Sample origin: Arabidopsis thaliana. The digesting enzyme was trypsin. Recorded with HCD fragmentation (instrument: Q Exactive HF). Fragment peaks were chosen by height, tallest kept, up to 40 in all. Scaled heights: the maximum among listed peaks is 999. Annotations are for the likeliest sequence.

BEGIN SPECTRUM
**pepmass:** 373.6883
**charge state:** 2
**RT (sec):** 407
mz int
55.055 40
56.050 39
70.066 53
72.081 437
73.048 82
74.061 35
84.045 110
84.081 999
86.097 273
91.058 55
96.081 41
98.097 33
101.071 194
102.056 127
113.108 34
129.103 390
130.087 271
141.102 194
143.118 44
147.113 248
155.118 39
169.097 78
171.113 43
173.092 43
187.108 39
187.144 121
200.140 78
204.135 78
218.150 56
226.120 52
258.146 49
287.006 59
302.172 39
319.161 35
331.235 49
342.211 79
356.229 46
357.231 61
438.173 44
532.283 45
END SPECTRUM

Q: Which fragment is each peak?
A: 72.081 is immonium V; 84.081 is immonium K-NH3; 129.103 is y1-H2O; 130.087 is y1-NH3; 147.113 is y1; 187.108 is a2; 319.161 is y3; 532.283 is y5

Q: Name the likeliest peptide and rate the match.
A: VDVNGDK, probability 90%

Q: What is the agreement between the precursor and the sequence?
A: The calculated m/z is 373.6876, so the error is +1.9 ppm.

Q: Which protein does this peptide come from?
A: Probable phospholipid hydroperoxide glutathione peroxidase 6, mitochondrial (GPX6, O48646), residues 166 to 172 (not unique: other genes encoding it, 3).